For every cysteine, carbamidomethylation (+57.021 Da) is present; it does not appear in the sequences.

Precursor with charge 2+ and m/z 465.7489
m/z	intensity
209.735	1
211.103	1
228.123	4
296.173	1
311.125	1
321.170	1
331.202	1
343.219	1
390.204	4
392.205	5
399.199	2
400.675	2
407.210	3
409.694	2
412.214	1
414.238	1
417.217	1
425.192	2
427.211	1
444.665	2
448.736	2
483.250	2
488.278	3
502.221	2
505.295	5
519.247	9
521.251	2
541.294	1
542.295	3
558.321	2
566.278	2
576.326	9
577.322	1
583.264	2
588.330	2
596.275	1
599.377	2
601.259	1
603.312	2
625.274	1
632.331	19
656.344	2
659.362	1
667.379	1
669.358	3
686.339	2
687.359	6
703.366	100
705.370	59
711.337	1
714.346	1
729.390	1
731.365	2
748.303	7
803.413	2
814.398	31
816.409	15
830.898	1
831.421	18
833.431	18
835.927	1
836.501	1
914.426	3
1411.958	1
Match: VQALEQSR, confident
Mods: none
Formula: C38H67N13O14
Precursor error: -10.5 ppm
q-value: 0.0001
From protein: Tropomyosin (PDIGIT_LOCUS14794, A0A9W4USX4)
Species: Periconia digitata
Order taken from the database: S7-R8
Marked peaks: 211.103 -> b2-NH3 | 390.204 -> y3 | 407.210 -> y7-H2O^2 | 502.221 -> y4-NH3 | 519.247 -> y4 | 541.294 -> b5 | 632.331 -> y5 | 669.358 -> b6 | 686.339 -> y6-NH3 | 703.366 -> y6 | 814.398 -> y7-NH3 | 831.421 -> y7

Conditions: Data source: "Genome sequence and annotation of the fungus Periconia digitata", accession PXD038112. Organism: Periconia digitata. Sample conditions: strain: Y3 (CNCM I-4278); material: mycelium. The peptides come from proteins digested with trypsin. Mass spectrometer used: timsTOF Pro.